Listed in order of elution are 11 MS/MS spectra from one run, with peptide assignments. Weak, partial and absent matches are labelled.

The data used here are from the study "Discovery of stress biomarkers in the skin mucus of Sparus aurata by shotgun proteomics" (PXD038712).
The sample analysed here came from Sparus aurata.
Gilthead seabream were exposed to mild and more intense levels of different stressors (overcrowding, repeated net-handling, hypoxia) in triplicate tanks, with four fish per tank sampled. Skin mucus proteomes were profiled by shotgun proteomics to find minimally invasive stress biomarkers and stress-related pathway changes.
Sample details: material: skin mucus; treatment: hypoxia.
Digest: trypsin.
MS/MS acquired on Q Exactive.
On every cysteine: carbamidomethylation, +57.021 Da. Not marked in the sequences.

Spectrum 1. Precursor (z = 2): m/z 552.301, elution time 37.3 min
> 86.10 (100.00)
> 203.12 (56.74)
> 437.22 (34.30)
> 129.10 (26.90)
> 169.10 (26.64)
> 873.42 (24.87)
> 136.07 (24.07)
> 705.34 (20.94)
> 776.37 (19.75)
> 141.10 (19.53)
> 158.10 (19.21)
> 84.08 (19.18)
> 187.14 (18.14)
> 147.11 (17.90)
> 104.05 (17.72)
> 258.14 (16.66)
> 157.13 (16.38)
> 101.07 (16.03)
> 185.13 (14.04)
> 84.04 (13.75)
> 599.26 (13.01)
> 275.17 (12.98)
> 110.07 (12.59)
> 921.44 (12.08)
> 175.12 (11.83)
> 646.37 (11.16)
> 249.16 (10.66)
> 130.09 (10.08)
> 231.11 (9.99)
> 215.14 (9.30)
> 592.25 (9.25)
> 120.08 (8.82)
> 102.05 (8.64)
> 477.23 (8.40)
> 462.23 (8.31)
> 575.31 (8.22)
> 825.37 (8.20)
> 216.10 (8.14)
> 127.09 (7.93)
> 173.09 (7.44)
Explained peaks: 147.11 y1 +K, 185.13 b2 +IA, 129.10 y1-H2O, 130.09 y1-NH3, 157.13 a2, 84.04 imm. Q-NH3, 84.08 imm. K-NH3, 86.10 imm. L/I, 101.07 imm. Q, 104.05 imm. M
First choice: IAQNMLSQAK (0.30) or EASGITSPTLK (0.25)
More than one peptide fits the precursor and some of the fragments.

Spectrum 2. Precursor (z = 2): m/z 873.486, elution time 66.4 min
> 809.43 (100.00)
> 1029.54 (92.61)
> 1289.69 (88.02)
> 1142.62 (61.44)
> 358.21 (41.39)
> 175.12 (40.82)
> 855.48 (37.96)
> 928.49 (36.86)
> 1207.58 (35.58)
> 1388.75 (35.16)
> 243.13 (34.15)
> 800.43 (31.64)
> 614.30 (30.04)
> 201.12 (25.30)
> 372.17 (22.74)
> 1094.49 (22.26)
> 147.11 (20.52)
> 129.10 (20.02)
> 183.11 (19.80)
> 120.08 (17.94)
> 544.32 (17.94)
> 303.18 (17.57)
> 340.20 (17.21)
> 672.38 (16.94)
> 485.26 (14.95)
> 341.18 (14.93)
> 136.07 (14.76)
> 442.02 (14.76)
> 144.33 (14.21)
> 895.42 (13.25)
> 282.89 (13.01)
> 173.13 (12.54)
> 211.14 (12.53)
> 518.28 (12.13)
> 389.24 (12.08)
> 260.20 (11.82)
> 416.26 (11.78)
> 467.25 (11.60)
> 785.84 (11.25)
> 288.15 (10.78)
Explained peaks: 175.12 y1 +R, 303.18 y2 +Q, 416.26 y3 +I, 544.32 y4 +Q, 672.38 y5 +Q, 800.43 y6 +Q, 928.49 y7 +Q, 1029.54 y8 +T, 1142.62 y9 +I, 1289.69 y10 +F, 1388.75 y11 +V, 201.12 b2 +VT, 183.11 b2-H2O, 340.20 b3-NH3, 173.13 a2, 120.08 imm. F
First choice: VTRVFITQQQQIQR as its M+1 isotope (0.90)
Molecular formula: C76H129N25O22; Matched intensity: 50%; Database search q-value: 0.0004; Taxon: Sparus aurata

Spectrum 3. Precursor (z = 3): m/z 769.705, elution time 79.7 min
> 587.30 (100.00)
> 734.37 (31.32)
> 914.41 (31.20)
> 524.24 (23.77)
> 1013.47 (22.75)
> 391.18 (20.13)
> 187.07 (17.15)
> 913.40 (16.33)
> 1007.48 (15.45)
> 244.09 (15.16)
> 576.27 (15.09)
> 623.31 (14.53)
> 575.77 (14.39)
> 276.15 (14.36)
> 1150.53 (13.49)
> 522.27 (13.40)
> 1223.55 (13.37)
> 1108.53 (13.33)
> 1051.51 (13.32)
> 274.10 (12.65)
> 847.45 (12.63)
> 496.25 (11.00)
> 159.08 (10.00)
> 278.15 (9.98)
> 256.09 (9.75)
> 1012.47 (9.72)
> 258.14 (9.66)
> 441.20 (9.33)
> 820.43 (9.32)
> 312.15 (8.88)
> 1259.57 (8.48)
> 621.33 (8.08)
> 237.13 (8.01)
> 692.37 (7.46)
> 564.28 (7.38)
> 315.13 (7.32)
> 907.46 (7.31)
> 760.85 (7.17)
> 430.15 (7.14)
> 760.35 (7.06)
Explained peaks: 522.27 y6, 621.33 y7 +V, 692.37 y8 +A, 820.43 y10 +GA, 907.46 y11 +S, 1051.51 y13 +GS
First choice: QSYAVR(+0.98)SSYGGVGSSGAAVGGGGFK (0.45) or Q(+0.98)SYAVRSSYGGVGSSGAAVGGGGFK (0.25) or QSYAVRSSYGGVGSSGAAVGGGGFK as its M+1 isotope (0.10)

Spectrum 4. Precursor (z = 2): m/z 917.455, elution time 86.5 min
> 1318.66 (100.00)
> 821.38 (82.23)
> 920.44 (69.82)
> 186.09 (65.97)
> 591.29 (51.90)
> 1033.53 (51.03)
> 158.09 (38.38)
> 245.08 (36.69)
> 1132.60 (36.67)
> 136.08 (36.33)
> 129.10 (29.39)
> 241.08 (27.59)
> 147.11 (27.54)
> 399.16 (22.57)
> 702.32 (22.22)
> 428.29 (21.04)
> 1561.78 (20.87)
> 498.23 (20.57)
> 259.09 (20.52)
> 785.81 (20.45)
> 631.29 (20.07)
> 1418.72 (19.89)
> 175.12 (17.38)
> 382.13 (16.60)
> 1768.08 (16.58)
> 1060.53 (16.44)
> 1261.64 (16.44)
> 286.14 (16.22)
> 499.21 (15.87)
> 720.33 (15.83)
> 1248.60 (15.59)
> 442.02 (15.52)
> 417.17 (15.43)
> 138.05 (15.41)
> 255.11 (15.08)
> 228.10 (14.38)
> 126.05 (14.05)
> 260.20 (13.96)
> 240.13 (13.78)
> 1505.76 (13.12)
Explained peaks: 147.11 y1 +K, 260.20 y2 +L, 591.29 y5 +GCN, 720.33 y6 +E, 821.38 y7 +T, 920.44 y8 +V, 1033.53 y9 +I, 1132.60 y10 +V, 1261.64 y11 +E, 1318.66 y12 +G, 1561.78 y15 +GSV, 186.09 b2 +NA, 417.17 b5 +SGS, 129.10 y1-H2O, 702.32 y6-H2O, 255.11 b3-H2O, 399.16 b5-H2O, 498.23 b6-H2O, 499.21 b6-NH3, 158.09 a2, 286.14 internal-VGE
First choice: NASGSVGEVIVTEGCNLK (0.99)
Molecular formula: C75H128N22O29S; Matched intensity: 67%; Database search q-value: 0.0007; Taxon: Sparus aurata

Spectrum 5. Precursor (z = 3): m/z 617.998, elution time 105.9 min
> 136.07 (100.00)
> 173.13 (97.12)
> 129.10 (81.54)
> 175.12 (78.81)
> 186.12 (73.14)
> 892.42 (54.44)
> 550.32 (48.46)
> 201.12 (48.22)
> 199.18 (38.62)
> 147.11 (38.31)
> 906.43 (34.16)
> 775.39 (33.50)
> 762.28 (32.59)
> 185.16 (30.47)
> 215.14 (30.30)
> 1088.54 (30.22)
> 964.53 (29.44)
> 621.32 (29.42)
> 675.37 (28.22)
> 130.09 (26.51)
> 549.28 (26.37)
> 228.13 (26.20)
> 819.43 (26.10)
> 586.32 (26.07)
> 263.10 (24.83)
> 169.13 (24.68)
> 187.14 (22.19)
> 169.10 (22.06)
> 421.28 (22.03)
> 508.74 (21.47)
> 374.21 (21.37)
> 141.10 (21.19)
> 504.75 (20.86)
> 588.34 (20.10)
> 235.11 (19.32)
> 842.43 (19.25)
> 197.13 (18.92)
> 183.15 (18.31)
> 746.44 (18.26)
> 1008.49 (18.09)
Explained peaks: 175.12 y1 +R, 374.21 y3 +AQ, 588.34 y5 +TL, 675.37 y6 +S, 892.42 y8 +GC, 1088.54 y10 +PV, 819.43 y15^2, 186.12 a2, 421.28 internal-PPIL, 550.32 internal-PPILE
First choice: NVPPILEPVGCSTLAQR as its M+1 isotope (0.90)
Molecular formula: C80H135N23O25S; Matched intensity: 29%; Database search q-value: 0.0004; Taxon: Sparus aurata

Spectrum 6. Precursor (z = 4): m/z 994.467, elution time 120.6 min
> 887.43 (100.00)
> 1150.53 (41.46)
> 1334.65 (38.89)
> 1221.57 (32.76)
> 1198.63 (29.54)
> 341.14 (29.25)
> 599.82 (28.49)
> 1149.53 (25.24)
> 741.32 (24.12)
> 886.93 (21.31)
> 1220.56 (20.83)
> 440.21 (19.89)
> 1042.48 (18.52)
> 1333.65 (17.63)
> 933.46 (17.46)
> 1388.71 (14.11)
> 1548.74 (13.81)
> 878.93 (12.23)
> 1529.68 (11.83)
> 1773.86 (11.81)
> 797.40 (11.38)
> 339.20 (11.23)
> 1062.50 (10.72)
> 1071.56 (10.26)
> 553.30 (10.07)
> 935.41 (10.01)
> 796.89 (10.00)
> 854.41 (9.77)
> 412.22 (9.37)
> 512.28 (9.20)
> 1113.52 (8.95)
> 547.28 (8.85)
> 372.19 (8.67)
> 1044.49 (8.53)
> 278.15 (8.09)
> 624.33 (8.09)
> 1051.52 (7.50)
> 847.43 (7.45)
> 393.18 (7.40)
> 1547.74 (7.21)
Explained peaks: 278.15 y2 +MK, 393.18 y3 +D, 741.32 y6 +GQY, 854.41 y7 +L, 1042.48 y9 +TS, 1113.52 y10 +A, 372.19 b4, 1051.52 b21^2
First choice: TAQALAQLAAQHSQTGPPN(+0.98)TNPSSWDTSATSLGQYDMK (0.20) or TAQALAQLAAQHSQTGPPNTN(+0.98)PSSWDTSATSLGQYDMK (0.20) or TAQALAQ(+0.98)LAAQHSQTGPPNTNPSSWDTSATSLGQYDMK (0.05)
These differ only in where the modification sits.

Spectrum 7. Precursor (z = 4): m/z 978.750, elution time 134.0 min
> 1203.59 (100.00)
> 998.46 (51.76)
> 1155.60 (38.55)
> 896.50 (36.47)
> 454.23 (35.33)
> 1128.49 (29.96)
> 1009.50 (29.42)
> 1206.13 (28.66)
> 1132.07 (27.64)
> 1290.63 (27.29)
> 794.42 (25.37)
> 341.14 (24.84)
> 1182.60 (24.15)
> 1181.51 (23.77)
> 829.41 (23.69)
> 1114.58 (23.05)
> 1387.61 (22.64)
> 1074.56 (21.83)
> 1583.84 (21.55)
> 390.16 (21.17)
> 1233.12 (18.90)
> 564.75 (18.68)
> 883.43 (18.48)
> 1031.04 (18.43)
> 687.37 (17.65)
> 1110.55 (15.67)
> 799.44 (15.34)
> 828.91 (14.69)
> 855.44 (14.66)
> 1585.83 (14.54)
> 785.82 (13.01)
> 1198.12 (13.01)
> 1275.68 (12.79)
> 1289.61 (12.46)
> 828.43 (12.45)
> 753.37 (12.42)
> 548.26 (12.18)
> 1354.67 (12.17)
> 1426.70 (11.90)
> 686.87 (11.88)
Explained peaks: 799.44 y7, 896.50 y8 +P, 1275.68 y12, 686.87 y13^2 +P, 1583.84 y15 +PN, 1206.13 y23^2, 883.43 b9, 998.46 b10 +D, 1387.61 b13 +PYE, 855.44 a9, 390.16 internal-PYE, 687.37 y13^2 13C
First choice: LPQGGGEMIDPYEIPSPPIQHAPNPPPANPPPYPGLR as its M+1 isotope (0.90)
Molecular formula: C179H268N46O51S; Matched intensity: 29%; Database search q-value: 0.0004; Taxon: Sparus aurata

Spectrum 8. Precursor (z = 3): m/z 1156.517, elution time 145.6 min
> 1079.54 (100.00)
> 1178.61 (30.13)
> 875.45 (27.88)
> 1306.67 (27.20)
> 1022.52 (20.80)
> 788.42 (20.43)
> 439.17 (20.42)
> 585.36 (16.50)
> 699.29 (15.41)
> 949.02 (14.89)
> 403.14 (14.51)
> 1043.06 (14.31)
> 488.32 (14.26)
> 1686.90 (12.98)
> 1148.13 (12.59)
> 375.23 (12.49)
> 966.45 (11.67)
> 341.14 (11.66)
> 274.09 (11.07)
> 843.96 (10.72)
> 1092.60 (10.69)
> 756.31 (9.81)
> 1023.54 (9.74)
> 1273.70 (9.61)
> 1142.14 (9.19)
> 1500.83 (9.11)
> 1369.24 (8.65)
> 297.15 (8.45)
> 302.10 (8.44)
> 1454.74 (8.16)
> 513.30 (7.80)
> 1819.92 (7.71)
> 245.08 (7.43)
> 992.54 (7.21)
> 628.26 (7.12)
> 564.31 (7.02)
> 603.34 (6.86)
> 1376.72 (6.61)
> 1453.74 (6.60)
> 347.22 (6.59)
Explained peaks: 375.23 y3 +SLR, 488.32 y4 +L, 603.34 y5 +D, 788.42 y7 +GQ, 875.45 y8 +S, 1022.52 y9 +F, 1079.54 y10 +G, 1178.61 y11 +V, 1306.67 y13 +GA, 1453.74 y14 +F, 302.10 b3 +N(+0.98)GE, 403.14 b4 +T, 628.26 b6 +PQ, 699.29 b7 +A, 756.31 b8 +G, 966.45 b10 +PI, 245.08 internal-DE, 297.15 internal-PQA, 564.31 internal-PQAGPI, 1454.74 y14 13C
First choice: N(+0.98)GETPQAGPIGMDEDGEADEFGAVGFSGQDLSLR (0.85)
Molecular formula: C145H219N39O58S; Matched intensity: 63%; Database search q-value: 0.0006; Taxon: Sparus aurata

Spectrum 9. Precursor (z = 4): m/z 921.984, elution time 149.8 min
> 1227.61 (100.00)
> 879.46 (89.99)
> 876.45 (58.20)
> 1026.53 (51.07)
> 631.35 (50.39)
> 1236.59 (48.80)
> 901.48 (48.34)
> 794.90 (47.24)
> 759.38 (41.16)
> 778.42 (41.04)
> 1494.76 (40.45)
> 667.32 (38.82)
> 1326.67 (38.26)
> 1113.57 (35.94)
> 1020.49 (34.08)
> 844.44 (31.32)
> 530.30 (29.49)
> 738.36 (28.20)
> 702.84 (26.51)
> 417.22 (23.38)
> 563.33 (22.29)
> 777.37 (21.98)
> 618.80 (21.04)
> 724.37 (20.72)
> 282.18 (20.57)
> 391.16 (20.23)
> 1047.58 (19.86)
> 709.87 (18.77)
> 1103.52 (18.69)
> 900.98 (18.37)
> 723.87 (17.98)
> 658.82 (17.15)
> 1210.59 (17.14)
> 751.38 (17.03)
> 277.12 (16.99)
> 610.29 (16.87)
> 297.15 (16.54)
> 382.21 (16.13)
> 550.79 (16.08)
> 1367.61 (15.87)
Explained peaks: 417.22 y3 +QNR, 530.30 y4 +L, 631.35 y5 +T, 778.42 y6 +F, 879.46 y7 +T, 1026.53 y8 +F, 1113.57 y9 +S, 1227.61 y10 +N, 1326.67 y11 +V, 1494.76 y13 +PA, 1236.59 b12, 618.80 b12^2, 667.32 b13^2 +P, 723.87 b14^2 +L, 759.38 b15^2 +A, 794.90 b16^2 +A, 844.44 b17^2 +V, 900.98 b18^2 +I, 1210.59 y10-NH3, 610.29 b12-NH3^2, 658.82 b13-NH3^2, 277.12 internal-FE, 282.18 internal-PLA, 382.21 internal-NPAV, 391.16 internal-FEN, 724.37 b14^2 13C
First choice: IGNSLQDHGVTNPLAAVIFENPAVNSFTFTLQNR (0.90)
Molecular formula: C164H254N46O51; Matched intensity: 72%; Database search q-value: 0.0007; Taxon: Sparus aurata

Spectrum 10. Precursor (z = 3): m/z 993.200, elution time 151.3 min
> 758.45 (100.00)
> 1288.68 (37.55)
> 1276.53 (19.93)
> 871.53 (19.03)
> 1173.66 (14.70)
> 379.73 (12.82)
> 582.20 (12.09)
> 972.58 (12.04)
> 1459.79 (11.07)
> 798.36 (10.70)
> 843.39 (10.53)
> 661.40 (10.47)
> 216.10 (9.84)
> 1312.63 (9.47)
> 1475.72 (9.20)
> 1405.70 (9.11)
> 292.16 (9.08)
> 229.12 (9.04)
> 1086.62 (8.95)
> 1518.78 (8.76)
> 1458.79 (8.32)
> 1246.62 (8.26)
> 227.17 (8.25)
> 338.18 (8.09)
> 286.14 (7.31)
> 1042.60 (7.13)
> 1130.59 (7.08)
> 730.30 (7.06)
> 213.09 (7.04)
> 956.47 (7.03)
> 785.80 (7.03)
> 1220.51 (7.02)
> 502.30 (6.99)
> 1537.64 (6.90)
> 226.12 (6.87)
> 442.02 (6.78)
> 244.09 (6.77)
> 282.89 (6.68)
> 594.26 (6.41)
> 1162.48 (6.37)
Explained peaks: 338.18 y2 +YR, 661.40 y5 +PLI, 758.45 y6 +P, 379.73 y6^2, 871.53 y7 +L, 972.58 y8 +T, 1086.62 y9 +N, 1173.66 y10 +S, 1288.68 y11 +D, 1458.79 y13 +GI, 292.16 b2 +YK, 1405.70 b13, 1518.78 b14 +L, 216.10 internal-NT, 227.17 internal-LL, 229.12 internal-ID, 286.14 internal-GID, 1459.79 y13 13C
First choice: YKPGVMSEELLSALGIDSNTLPPLIYR as its M+1 isotope (0.90)
Molecular formula: C135H218N32O41S; Matched intensity: 62%; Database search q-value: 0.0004; Taxon: Sparus aurata

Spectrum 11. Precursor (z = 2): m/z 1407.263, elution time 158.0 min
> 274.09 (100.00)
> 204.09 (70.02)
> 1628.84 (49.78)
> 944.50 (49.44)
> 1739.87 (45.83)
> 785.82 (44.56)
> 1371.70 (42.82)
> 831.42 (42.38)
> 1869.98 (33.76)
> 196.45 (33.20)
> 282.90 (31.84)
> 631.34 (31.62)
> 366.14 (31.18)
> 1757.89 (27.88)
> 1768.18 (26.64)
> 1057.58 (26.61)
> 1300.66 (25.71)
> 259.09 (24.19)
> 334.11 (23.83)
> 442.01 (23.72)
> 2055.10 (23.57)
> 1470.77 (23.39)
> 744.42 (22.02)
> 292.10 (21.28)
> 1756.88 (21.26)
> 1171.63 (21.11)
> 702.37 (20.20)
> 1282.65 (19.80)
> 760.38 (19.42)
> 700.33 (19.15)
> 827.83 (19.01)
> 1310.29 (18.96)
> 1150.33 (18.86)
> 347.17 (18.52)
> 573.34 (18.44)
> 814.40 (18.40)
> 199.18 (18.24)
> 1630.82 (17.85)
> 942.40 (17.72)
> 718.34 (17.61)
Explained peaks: 631.34 y6, 744.42 y7 +I, 1171.63 y11, 1300.66 y12 +E, 1371.70 y13 +A, 1470.77 y14 +V, 1628.84 y16 +GT, 1756.88 y17 +Q, 1869.98 y18 +L, 760.38 b6, 831.42 b7 +A, 944.50 b8 +L, 1057.58 b9 +L, 1282.65 y12-H2O, 1739.87 y17-NH3, 814.40 b7-NH3, 199.18 a2, 259.09 internal-EE, 347.17 internal-QFA, 1757.89 y17 13C
First choice: LLEEQFALLQGTVAEAENIIQDAVAK (0.90)
Molecular formula: C125H205N31O42; Matched intensity: 49%; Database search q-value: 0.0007; Taxon: Sparus aurata